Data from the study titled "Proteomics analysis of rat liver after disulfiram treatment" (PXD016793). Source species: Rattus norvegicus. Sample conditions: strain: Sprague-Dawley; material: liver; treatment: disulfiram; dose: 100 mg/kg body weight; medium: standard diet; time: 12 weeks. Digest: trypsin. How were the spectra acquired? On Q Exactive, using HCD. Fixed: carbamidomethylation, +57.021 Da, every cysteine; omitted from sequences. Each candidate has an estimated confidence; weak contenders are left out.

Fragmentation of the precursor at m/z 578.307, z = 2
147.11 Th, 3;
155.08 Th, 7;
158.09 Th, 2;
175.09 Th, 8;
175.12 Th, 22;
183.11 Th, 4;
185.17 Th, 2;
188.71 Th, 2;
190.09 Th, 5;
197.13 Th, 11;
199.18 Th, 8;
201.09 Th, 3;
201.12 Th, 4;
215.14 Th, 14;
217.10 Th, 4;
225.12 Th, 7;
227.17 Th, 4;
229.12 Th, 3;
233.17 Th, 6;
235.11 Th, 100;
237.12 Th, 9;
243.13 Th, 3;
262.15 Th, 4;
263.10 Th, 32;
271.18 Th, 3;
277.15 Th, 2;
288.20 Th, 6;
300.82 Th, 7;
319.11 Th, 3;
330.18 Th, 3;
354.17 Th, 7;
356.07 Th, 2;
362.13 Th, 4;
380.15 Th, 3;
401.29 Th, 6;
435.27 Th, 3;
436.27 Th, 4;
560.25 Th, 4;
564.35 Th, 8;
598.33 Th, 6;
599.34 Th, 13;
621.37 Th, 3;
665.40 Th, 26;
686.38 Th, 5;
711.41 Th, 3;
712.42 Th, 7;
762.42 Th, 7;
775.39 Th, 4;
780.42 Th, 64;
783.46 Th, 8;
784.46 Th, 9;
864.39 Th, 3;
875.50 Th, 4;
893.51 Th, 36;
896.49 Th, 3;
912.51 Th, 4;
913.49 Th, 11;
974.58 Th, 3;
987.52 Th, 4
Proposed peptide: DFIDTYLLR, probability 99%
Mods: none | Monoisotopic mass: 1154.5972 Da | Backbone bonds with an ion: 7 of 8 | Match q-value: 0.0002 | Observed mass: 1154.599 Da
Peak identities: 158.09 [y1-NH3], 175.12 [y1], 199.18 [int LL-CO], 201.12 [int ID-CO], 227.17 [int LL], 229.12 [int ID], 235.11 [a2], 263.10 [b2], 271.18 [y2-NH3], 277.15 [int YL], 288.20 [y2], 362.13 [int DTY-H2O], 380.15 [int DTY], 401.29 [y3], 564.35 [y4], 665.40 [y5], 762.42 [y6-H2O], 780.42 [y6], 875.50 [y7-H2O], 893.51 [y7]